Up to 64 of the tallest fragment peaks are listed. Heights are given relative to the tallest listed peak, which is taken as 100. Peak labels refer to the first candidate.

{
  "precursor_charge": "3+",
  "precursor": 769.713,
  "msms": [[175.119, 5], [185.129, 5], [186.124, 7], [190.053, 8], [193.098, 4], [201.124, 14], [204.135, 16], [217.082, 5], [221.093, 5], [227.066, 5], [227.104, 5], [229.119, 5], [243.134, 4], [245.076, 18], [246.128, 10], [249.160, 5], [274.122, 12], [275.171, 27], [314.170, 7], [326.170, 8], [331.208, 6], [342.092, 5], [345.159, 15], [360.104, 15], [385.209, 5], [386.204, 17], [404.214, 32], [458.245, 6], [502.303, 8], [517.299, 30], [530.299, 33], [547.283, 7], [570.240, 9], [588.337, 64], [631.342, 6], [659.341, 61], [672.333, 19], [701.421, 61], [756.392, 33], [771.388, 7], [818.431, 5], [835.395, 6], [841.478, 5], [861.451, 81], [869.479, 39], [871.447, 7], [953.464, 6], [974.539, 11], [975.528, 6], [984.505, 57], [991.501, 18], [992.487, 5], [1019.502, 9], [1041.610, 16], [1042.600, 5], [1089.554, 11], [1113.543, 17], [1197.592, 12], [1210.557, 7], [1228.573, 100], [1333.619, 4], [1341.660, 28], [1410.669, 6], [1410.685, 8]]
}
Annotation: y_2 (204.14), y_3 (275.17), y_4 (404.21), y_5 (517.30), y_6 (588.34), y_7 (701.42), y_8 (861.45), y_9 (974.54), y_10 (1089.55), y_2-H2O (186.12), y_4-H2O (386.20), a_2 (249.16), internal AIE (314.17), internal PLD (326.17), internal DED-H2O (342.09), internal C(+57.02)LA (345.16), internal DED (360.10), internal AIEA (385.21), internal LC(+57.02)LA (458.25), internal PLDED (570.24)
Hits:
1. LYM(+57.02)VAEPLDEDLC(+57.02)LAIEAGK, 10%
2. (+57.02)-LYMVAEPLDEDLC(+57.02)LAIEAGK, 5%
3. LYMVAEPLDE(+57.02)DLC(+57.02)LAIEAGK, 5%
4. LYMVAE(+57.02)PLDEDLC(+57.02)LAIEAGK, 5%
Observed mass: 2306.117 Da

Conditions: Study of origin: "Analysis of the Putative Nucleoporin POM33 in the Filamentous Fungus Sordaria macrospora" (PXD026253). The sample under study is from Sordaria macrospora. Recorded for this sample: material: mycelium; medium: biomalt maize medium (BMM), liquid; time: 3 days growth; extract: anti-TagRFP-T pulldown, in-gel tryptic digest. The enzyme used for digestion was trypsin. Instrument used: Q Exactive HF. These are deconvoluted peaks, so an ion of higher charge, the precursor included, can appear at its 1+ m/z.